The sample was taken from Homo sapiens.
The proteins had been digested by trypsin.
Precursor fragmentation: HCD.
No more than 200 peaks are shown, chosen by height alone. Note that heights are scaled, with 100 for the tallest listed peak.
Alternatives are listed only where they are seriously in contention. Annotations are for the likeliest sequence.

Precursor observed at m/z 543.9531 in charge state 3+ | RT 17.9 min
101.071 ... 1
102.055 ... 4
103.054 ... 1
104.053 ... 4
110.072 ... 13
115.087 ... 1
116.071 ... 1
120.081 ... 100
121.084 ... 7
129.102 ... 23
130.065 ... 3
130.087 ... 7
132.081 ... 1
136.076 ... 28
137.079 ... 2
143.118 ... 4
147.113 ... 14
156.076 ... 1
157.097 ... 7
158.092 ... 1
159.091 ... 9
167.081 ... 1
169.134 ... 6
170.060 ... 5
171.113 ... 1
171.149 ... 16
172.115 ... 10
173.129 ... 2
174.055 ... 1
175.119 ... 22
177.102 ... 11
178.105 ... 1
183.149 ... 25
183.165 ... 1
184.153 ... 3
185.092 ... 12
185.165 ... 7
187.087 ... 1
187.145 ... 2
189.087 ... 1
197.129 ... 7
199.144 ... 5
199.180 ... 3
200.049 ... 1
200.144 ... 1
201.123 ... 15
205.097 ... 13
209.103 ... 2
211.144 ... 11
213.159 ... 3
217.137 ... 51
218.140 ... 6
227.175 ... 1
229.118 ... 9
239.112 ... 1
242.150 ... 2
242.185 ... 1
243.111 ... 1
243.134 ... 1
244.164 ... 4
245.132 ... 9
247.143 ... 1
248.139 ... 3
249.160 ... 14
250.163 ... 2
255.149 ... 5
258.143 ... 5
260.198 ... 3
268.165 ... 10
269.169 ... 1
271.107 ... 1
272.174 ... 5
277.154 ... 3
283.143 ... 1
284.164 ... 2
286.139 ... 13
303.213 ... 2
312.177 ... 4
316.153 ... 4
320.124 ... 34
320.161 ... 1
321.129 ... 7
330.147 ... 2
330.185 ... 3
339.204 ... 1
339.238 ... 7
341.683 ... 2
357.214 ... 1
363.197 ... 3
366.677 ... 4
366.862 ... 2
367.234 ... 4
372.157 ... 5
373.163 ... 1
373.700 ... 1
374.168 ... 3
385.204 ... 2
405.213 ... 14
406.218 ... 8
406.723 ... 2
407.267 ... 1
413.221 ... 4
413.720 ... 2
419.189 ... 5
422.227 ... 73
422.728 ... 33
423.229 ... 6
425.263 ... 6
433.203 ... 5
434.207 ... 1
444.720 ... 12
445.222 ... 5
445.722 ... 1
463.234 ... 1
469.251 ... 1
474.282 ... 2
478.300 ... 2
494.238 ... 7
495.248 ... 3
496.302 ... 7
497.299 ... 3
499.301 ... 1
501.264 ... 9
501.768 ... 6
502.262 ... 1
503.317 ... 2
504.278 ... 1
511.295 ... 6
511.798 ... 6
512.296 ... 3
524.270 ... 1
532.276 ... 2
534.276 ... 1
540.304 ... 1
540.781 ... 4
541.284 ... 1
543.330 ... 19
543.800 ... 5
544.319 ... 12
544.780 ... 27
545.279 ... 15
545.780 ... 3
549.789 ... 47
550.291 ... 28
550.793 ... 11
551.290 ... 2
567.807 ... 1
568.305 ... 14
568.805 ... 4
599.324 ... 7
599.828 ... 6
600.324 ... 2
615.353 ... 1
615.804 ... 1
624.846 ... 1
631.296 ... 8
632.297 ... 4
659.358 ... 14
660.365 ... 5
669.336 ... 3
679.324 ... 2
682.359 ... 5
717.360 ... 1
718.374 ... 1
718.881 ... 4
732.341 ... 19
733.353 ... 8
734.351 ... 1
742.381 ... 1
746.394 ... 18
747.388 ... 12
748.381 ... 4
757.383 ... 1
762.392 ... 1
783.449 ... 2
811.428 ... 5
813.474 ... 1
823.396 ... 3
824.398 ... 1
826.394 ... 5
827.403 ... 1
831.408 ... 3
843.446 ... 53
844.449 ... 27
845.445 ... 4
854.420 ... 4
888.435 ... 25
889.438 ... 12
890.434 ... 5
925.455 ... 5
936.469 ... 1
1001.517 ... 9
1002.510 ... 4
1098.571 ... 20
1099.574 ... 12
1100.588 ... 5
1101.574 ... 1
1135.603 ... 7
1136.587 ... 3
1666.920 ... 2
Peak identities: y1 +R 175.12, y3 +TS 363.20, y4 +M 494.24, y5 +H 631.30, y5^2+ 316.15, y6 +T 732.34, y6^2+ 366.68, y7 +V 831.41, y8 +G 888.44, y8^2+ 444.72, y9 +L 1001.52, y9^2+ 501.26, y10 +P 1098.57, y10^2+ 549.79, y11^2+ +V 599.32, b2 +FG 205.10, b3 +D 320.12, b4 +I 433.20, b5 +V 532.28, y1-17 158.09, y4-17^2+ 239.11, y10-18^2+ 540.78, b2-18 187.09, a2 177.10, a4 405.21, a5 504.28, int(GVT) 258.14, int(PLG) 268.17, int(GDI) 286.14, int(VPLG) 367.23, immonium M 104.05, immonium H 110.07, immonium F 120.08, immonium F isotope 121.08, a2 isotope 178.11, int(PLG) isotope 269.17, b3 isotope 321.13, a4 isotope 406.22, b4 isotope 434.21, y8^2+ isotope 445.22, y8^2+ 2nd isotope 445.72, y9^2+ isotope 501.77, y10-18^2+ isotope 541.28, y10^2+ isotope 550.29, y10^2+ 2nd isotope 550.79, y10^2+ 3rd isotope 551.29, y11^2+ isotope 599.83, y11^2+ 2nd isotope 600.32, y5 isotope 632.30, y8 isotope 889.44, y8 2nd isotope 890.43, y10 isotope 1099.57
Candidate sequences:
1. FGDIVPLGVTHMTSR (very strong)
Elemental formula: C72H116N20O21S; Calculated mass: 1628.8345 Da; Matched intensity: 38%